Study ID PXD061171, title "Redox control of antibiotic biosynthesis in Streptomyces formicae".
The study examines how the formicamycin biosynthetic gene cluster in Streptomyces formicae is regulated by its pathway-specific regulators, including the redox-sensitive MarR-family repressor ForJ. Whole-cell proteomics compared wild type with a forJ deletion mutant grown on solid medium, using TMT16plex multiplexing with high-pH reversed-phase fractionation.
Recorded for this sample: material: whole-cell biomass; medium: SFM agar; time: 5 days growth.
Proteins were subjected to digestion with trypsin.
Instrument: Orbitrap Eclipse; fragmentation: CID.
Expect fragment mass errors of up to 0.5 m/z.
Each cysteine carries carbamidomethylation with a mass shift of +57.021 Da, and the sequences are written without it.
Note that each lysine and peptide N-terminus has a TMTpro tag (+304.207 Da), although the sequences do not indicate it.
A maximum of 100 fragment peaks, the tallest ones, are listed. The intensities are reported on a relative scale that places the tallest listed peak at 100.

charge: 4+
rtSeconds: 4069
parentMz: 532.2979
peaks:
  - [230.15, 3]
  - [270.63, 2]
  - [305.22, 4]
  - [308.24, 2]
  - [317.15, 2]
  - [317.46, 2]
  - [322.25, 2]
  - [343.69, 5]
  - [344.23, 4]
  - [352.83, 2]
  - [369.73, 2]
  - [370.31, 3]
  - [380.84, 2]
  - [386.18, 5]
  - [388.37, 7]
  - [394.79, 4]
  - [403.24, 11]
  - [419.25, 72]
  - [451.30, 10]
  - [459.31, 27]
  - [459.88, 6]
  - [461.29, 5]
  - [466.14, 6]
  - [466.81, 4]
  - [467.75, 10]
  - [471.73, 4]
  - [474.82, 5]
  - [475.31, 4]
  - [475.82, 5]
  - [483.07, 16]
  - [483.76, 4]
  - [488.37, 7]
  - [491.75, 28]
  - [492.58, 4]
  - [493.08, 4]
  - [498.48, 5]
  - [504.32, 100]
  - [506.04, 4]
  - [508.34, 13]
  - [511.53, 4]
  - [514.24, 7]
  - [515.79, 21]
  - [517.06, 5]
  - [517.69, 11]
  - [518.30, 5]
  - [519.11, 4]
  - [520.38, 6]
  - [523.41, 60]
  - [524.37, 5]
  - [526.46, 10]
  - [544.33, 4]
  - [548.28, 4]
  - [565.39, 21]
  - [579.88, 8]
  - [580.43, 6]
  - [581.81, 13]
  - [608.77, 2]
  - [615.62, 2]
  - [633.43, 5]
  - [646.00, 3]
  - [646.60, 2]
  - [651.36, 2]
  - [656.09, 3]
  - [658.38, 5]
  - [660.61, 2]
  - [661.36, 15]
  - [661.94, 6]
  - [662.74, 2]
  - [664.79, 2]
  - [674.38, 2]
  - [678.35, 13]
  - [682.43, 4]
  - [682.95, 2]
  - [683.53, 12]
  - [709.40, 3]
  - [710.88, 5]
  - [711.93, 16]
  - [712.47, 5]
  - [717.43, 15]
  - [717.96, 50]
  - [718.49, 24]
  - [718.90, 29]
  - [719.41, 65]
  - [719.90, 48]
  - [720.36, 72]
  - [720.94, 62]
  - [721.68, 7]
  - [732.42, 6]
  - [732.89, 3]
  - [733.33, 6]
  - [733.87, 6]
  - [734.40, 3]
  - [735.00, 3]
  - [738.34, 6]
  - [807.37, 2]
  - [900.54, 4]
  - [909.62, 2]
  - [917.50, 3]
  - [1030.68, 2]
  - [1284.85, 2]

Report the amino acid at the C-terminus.
It is lysine (K).

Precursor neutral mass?
Applying (m/z − 1.00728) × 4 yields 2125.162 Da.

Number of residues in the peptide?
The peptide is 14 residues long.

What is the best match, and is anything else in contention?
GGLTATYNLVHDEK
Chance of being right: 95%

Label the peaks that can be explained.
504.32 (a3), 419.25 (b2), 711.93 (y9(2+)), 661.36 (y8(2+)), 678.35 (y3-NH3), 403.24 (b6(2+)), 451.30 (y1), 526.46 (y11-H2O(3+)), 579.88 (y7(2+)), 580.43 (y2), 633.43 (b4)

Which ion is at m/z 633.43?
m/z: 633.43 | Ion: b4 | Description: the first 4 residues (GGLT), charge 1+

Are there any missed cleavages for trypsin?
Count: 0.

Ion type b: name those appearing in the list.
b2, b4 and b6.